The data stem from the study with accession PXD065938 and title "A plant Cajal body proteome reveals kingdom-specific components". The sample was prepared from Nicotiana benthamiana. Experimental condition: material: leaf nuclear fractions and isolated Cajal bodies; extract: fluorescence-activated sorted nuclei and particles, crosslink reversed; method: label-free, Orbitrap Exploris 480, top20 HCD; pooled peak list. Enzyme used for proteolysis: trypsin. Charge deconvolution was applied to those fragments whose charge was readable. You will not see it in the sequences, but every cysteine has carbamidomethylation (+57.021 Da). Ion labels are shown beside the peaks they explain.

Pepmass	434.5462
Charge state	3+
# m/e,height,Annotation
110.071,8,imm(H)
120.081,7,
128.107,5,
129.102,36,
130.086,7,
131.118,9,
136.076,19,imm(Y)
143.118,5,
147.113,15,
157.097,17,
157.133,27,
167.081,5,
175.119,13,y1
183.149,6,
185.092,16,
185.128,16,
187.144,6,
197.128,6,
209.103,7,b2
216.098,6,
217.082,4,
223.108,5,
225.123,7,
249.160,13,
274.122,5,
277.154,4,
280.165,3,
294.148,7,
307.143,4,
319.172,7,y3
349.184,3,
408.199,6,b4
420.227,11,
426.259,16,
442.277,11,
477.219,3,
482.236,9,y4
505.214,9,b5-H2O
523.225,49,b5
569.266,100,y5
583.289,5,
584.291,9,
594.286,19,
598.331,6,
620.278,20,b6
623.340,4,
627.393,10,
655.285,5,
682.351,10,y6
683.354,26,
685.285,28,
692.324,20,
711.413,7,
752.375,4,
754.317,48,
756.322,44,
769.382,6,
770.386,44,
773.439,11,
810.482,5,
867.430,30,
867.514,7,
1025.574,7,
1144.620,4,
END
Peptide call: HAAQDPISYSGR (confident)
Calculated monoisotopic mass: 1300.6160 Da; Error: +0.6 ppm; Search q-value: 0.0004; Residues the ladder does not order: H1-A2, A3-Q4, S10-G11